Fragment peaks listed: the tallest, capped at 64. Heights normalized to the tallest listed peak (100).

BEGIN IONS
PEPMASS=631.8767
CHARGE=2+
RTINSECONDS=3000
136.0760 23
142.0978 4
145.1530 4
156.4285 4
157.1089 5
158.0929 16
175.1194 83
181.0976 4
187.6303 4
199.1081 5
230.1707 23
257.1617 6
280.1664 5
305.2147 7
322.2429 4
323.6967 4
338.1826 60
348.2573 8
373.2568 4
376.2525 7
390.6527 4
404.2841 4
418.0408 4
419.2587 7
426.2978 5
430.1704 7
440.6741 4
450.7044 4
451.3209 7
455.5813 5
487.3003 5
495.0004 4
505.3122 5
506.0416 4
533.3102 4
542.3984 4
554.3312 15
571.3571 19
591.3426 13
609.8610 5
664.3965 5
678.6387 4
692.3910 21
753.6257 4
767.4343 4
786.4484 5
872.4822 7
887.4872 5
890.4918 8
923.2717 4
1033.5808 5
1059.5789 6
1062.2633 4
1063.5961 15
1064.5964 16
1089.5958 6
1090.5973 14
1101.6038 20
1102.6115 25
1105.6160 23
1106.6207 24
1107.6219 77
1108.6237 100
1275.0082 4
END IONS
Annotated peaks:
175.1194	y1+ +R
373.2568	y3+ +VV
571.3571	y5+ +PT
786.4484	y7+ +NT
376.2525	b1+ +(tmtpro)-A
591.3426	b3+ +TN
692.3910	b4+ +T
890.4918	b6+ +PT
157.1089	y1-H2O+
158.0929	y1-NH3+
257.1617	y2-NH3+
554.3312	y5-NH3+
872.4822	b6-H2O+
348.2573	a1+
664.3965	a4+
305.2147	whole tag
Putative peptide: (tmtpro)-ATNTPTVVR
How sure: very strong
Theoretical neutral mass: 1261.7315 Da | Precursor mass error: +5.8 ppm | Bond coverage: 6 of 8 | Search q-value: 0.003 | Measured neutral mass: 1261.739 Da

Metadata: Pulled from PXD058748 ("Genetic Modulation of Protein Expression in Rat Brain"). Taxonomy: Rattus norvegicus. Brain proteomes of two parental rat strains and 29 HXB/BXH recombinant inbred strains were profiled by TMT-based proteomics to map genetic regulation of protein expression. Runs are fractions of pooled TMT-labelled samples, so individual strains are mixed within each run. Sample conditions: material: whole brain. The protein sample was treated with trypsin for digestion. Setup: Orbitrap Fusion, HCD.